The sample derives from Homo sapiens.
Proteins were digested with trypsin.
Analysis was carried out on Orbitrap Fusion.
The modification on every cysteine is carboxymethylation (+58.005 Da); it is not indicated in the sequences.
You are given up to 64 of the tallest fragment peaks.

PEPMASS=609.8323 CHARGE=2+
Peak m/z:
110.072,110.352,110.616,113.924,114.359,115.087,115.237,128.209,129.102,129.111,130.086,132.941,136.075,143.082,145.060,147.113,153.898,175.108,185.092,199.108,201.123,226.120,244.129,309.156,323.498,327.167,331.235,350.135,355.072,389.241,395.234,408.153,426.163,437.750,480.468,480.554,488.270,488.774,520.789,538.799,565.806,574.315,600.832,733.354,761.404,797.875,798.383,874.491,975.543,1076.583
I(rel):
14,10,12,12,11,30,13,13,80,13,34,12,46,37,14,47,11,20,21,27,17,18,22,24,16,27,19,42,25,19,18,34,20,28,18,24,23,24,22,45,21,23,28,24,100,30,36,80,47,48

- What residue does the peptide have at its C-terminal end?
  Lysine, written K.

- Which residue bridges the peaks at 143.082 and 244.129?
  Peak-to-peak difference 101.047; matches threonine (T), residue mass 101.048.

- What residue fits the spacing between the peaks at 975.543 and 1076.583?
  Gap: 101.040 | Match: threonine (T) | Residue mass: 101.048

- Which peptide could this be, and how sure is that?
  {"AATTLDEKIEK": "very strong, 99%"}

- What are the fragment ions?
  115.087  a2+
129.102  y1-H2O+
130.086  y1-NH3+
143.082  b2+
147.113  y1+
226.120  b3-H2O+
244.129  b3+
327.167  b4-H2O+
389.241  y3+
437.750  y7++
488.270  y8++
488.774  y8++ iso1
538.799  y9++
565.806  y10-NH3++
574.315  y10++
600.832  precursor-H2O++
761.404  y6+
874.491  y7+
975.543  y8+
1076.583  y9+

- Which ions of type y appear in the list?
  y1, y3, y6, y7, y8, y9 and y10.

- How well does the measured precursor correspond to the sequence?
  With a calculated m/z of 609.8324, the error comes to -0.2 ppm.

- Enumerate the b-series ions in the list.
  b2 and b3.